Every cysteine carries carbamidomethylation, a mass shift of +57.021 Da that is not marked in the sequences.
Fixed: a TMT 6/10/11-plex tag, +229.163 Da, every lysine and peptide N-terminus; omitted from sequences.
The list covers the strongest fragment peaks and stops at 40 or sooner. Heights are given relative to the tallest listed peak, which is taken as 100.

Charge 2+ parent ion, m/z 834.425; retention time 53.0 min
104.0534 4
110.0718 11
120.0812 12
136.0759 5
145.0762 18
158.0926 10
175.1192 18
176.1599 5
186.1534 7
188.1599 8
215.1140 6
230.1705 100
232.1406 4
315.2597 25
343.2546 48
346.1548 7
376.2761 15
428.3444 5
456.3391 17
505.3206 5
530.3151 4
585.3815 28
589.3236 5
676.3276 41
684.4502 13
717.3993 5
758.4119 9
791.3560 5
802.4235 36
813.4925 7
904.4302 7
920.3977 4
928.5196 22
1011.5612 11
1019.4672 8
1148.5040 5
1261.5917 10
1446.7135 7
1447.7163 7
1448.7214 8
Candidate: LIEVEDM[Oxidation]MVMGR
Chance of being right: 55%
Next best: LIEVEDMM[Oxidation]VMGR - 40%
Taxon: Mus musculus
Fragment assignments (first sequence): 175.12: y1; 232.14: y2; 343.25: b1; 456.34: b2; 585.38: b3; 684.45: b4; 813.49: b5; 928.52: b6; 158.09: y1-NH3; 215.11: y2-NH3; 346.15: y3-NH3; 676.33: y6-CH4SO; 791.36: y7-CH4SO; 920.40: y8-CH4SO; 1019.47: y9-CH4SO; 1148.50: y10-CH4SO; 1261.59: y11-CH4SO; 1011.56: b7-CH4SO; 315.26: a1; 428.34: a2; 802.42: p-CH4SO++; 104.05: imm M; 230.17: tag ion

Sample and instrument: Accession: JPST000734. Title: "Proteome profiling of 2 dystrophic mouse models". The sample derives from Mus musculus. Sample details: strain: C57BL/6 background; material: tibialis anterior muscle; health: mixed: healthy and Duchenne muscular dystrophy models; multiplexed genotypes: wild type, mdx, mdx52 (3 mice each); fraction: IEF fraction 26. Proteolysis was carried out with trypsin. The spectra come from Q Exactive, and fragmentation was by HCD.